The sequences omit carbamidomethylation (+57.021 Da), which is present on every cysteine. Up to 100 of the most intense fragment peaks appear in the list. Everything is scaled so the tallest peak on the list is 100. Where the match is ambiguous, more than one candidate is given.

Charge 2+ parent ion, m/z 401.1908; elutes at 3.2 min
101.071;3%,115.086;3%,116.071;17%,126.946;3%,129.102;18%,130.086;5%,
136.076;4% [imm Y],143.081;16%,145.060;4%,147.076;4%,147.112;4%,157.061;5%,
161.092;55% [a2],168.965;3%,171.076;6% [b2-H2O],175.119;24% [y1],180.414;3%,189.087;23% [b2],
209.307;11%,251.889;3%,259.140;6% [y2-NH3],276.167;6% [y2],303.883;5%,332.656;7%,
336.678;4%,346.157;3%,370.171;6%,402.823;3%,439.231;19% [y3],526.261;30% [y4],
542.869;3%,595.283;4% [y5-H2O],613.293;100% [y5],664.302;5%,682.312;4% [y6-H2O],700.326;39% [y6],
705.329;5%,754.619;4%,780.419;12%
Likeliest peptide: TSSSYTR
Confidence: firm, 99%
Other contenders: -
Theoretical neutral mass: 800.3664 Da | Mass error: +0.7 ppm | Intensity explained: 67% | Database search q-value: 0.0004 | Neutral mass: 800.367 Da | Order taken from the database: none

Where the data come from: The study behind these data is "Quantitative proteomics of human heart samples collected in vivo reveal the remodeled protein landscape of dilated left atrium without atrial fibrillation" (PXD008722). The sample originates from Homo sapiens. The sample: material: right atrium biopsy; clinical group: mitral valve regurgitation; fraction: 6. The protease here was trypsin. Instrument: Q Exactive (fragmentation by HCD).